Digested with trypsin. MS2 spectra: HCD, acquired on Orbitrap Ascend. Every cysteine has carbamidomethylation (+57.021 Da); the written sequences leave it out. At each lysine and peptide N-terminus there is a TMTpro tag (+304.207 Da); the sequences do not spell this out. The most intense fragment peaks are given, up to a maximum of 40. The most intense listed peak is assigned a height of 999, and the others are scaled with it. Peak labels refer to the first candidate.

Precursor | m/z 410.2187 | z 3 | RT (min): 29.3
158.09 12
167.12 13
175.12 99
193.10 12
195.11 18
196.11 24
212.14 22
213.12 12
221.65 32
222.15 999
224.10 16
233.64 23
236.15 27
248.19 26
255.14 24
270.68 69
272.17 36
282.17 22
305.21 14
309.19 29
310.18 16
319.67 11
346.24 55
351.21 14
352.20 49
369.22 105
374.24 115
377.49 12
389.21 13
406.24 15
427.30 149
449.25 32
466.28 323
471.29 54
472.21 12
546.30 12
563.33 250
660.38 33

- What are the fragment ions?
  158.09  y1-NH3
175.12  y1
233.64  y4^2
255.14  y2-NH3
272.17  y2
282.17  y5^2
305.21  intact tag
351.21  y3-H2O
352.20  y3-NH3
369.22  y3
449.25  y4-NH3
466.28  y4
471.29  b2-H3PO4
472.21  b1
546.30  y5-NH3
563.33  y5
660.38  y6

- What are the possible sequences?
  S(ph)PPPPPPR (high, 99%)

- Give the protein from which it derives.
  SRC kinase signaling inhibitor 1 (SRCIN1, Q9C0H9), residues 1003 to 1010; number of other genes with the same peptide: 1.

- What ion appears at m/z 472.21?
  m/z 472.21: b1, the first residue (S), charge 1+.

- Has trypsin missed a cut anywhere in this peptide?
  None present.